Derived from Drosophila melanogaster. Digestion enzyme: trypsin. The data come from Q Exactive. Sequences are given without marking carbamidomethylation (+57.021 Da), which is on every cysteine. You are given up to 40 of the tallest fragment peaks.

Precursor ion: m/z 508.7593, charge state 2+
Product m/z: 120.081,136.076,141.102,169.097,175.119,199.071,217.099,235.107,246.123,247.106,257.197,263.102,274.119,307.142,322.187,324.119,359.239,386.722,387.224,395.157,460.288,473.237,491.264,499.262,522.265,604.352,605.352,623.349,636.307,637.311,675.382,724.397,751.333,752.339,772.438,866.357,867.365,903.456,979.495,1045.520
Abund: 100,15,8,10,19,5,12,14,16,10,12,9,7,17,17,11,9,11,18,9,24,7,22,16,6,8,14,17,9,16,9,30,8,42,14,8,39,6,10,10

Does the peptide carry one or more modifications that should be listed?
None to report.

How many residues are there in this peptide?
Length: 9 residues.

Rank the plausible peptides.
EDPAIAICK
Conf.: 99%

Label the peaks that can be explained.
307.142 y2 +CK | 491.264 y4 +AI | 604.352 y5 +I | 675.382 y6 +A | 772.438 y7 +P | 386.722 y7(2+) | 324.119 b3-H2O | 395.157 b4-H2O